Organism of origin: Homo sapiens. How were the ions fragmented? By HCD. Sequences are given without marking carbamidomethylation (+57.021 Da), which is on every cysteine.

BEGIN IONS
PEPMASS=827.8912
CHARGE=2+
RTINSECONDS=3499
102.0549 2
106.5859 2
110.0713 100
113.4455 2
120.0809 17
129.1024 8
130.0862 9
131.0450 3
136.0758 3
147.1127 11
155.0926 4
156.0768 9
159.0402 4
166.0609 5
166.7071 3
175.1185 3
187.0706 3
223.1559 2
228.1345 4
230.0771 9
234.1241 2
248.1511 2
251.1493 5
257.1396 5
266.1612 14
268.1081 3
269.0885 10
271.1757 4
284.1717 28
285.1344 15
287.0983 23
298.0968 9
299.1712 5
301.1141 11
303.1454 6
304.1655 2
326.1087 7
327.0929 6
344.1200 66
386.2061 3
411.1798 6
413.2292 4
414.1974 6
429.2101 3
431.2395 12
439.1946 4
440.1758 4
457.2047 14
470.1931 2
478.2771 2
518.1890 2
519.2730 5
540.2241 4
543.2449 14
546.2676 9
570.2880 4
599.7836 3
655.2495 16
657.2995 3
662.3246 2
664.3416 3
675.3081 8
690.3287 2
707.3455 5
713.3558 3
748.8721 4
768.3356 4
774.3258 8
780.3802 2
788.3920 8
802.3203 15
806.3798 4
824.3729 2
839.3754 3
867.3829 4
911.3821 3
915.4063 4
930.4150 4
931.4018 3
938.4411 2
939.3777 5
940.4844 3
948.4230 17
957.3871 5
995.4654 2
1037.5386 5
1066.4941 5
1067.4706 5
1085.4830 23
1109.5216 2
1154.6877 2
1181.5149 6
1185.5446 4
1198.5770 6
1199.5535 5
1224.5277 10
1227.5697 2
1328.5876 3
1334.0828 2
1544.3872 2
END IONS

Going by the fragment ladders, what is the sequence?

The precursor is at m/z 827.8912, its charge is 2+, and its neutral mass is 1653.768 Da.

y fragments, read from the C-terminus, starting with one water and one proton (19.018):
y1 147.1127: +128.0949 = K
y2 284.1717: +137.0590 = H
y3 431.2395: +147.0678 = F
y4 546.2676: +115.0281 = D
y5 675.3081: +129.0405 = E
y6 788.3920: +113.0839 = L/I
y7 948.4230: +160.0310 = C(+57.02)
y8 1085.4830: +137.0600 = H
y9 1198.5770: +113.0940 = L/I
Going from the last y ion to the whole peptide (MH+): 456.20 = a stretch that the mass alone does not identify

Series: b; read from: N-terminus; start: a proton (1.007):
b1 159.0402: +158.0329 = D with the terminal +43.01
b2 230.0771: +71.0369 = A
b3 287.0983: +57.0212 = G
b4 344.1200: +57.0217 = G
b5 457.2047: +113.0847 = L/I
b6 570.2880: +113.0833 = L/I
b7 707.3455: +137.0575 = H
b8 867.3829: +160.0374 = C(+57.02)
b(n) 1224.5277: +357.1448 = a stretch that the mass alone does not identify
End of the b ladder to MH+ - H2O: 412.24 = a stretch that the mass alone does not identify

Peptide matched to the spectrum: [Carbamyl]-DAGGLIHCIEDFHK, computed mass 1653.757 Da. The steps do not tell L from I, so the letters chosen there are not shown by the ladders.

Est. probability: 0.99
Identified fragments: 110.0713 (imm(H)), 344.1200 (b4), 284.1717 (y2), 287.0983 (b3), 1085.4830 (y8), 948.4230 (y7), 120.0809 (imm(F)), 285.1344 (int FH), 457.2047 (b5), 266.1612 (y2-H2O), 543.2449 (y8^2+), 431.2395 (y3), 147.1127 (y1), 1224.5277 (b11), 269.0885 (b3-H2O), 230.0771 (b2), 298.0968 (int HC), 546.2676 (y4), 130.0862 (y1-NH3), 129.1024 (y1-H2O), 788.3920 (y6), 675.3081 (y5), 326.1087 (b4-H2O), 1198.5770 (y9), 411.1798 (int IHC), 1067.4706 (y8-H2O), 299.1712 (int AGGL), 707.3455 (b7), 257.1396 (int FH-CO), 251.1493 (int IH), 439.1946 (b5-H2O), 867.3829 (b8), 540.2241 (int HCIE), 159.0402 (b1), 930.4150 (y7-H2O), 570.2880 (b6), 413.2292 (y3-H2O), 748.8721 (y13^2+), 228.1345 (int GGL), 657.2995 (y5-H2O), 599.7836 (y9^2+), 931.4018 (y7-NH3), 429.2101 (a5), 131.0450 (a1), 713.3558 (y12^2+), 223.1559 (int IH-CO), 518.1890 (int CIED), 102.0549 (imm(E))